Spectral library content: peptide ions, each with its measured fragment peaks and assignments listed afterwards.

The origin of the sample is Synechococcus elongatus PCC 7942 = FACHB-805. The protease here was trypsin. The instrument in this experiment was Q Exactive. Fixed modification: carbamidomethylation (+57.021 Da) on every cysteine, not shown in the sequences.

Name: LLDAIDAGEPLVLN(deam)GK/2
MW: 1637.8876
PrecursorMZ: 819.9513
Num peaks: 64
120.081 24
126.055 10
129.102 14 y1-H2O
136.076 16
157.133 19
159.076 15
169.133 11
171.113 10
175.119 39
183.113 13
183.149 26
185.128 20
187.071 34
195.113 15
199.180 100 a2
200.139 13
201.123 11
204.134 42 y2
211.144 40
226.118 13
227.175 61 b2
229.118 29
243.134 32
252.134 14
253.191 11
255.134 10
266.149 13
272.160 11
284.139 19
294.181 14
295.176 20
296.161 23
300.155 74 int LDA
310.212 32 int PLV
319.161 36 y3
323.171 27
342.202 90 b3
365.218 17
368.218 11
373.135 19 int DAGE
385.244 22 a4
390.202 36
413.239 54 b4
415.182 12 int DAID
423.297 11 int PLVL
432.245 58 y4
448.256 12
466.267 19
486.218 15
507.266 19
531.313 32 y5
538.323 33 int PLVLN(deam)
567.313 11
583.272 10
620.818 25
622.294 13
682.340 14
741.450 78 y7
927.514 27 y9
947.457 37
998.550 25 y10
1113.577 46 y11
1143.575 13
1240.634 20
How sure: 0.99

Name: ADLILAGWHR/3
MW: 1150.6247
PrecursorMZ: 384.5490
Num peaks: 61
101.071 4 int AG-CO
110.072 40 immonium H
112.087 4 immonium R-NH3
114.055 2
115.087 12
116.071 5
120.081 33
129.066 5 int AG
129.102 4
130.065 4
136.076 5
141.066 65
141.102 2
143.118 6
155.093 4
156.077 4
157.133 23 int LA-CO
158.092 10 y1-NH3
159.076 36 a2
159.091 17 immonium W
175.086 4
175.119 67 y1
183.113 5
185.129 8 int LA
187.071 25 b2
199.180 84 int LI-CO
201.123 47 int DL-CO
225.043 8
227.175 28 int LI
229.118 32 int DL
239.094 4
241.118 5 y3-NH3^2
242.149 3 int LAG
252.145 14
254.150 12
278.125 5
278.142 8 y4^2
295.151 18 y2-NH3
296.197 4
300.155 10 b3
312.177 24 y2
313.661 19 y5^2
324.145 4 int WH
342.202 7 int DLI
359.182 6
367.233 7
370.203 6 y6^2
381.166 5 int GWH
452.202 6 int AGWH
498.256 11 y3
520.241 4
524.260 6
525.265 9
538.250 5 y4-NH3
555.278 55 y4
609.288 7 y5-NH3
626.315 100 y5
695.367 6
722.370 6 y6-NH3
739.398 76 y6
852.481 9 y7
How sure: 0.99

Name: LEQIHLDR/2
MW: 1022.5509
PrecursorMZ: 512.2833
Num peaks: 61
101.071 64 immonium Q
102.055 55 immonium E
110.072 76 immonium H
112.013 5
120.066 45
120.081 21
129.066 19
129.102 24
133.043 24
136.076 14
156.077 11
158.092 9 y1-NH3
159.076 83
166.061 22
169.061 5
171.076 15
175.119 100 y1
177.087 18
185.165 11
187.071 12
189.087 11
196.144 15
197.128 8
201.124 15 int LD-CO
214.154 13
215.139 75 a2
217.082 18
229.119 22 int LD
229.155 46
230.113 5 int EQ-CO
240.097 11 int EQ-H2O
243.134 32 b2
244.129 11
248.069 9
251.150 20 int IH
257.139 23
258.108 13 int EQ
268.108 21
270.108 52
270.648 33 y4^2
273.119 9 y2-NH3
285.134 92
288.119 9
290.145 26 y2
305.091 13
362.181 11
366.176 10 int HLD
371.192 27 b3
376.163 9
382.213 14 y6-H2O^2
382.705 23 y6-NH3^2
403.230 41 y3
404.159 5
446.734 10 y7-H2O^2
540.288 87 y4
602.222 10
620.234 9
653.372 37 y5
764.404 17 y6-NH3
781.430 37 y6
910.478 17 y7
How sure: 0.99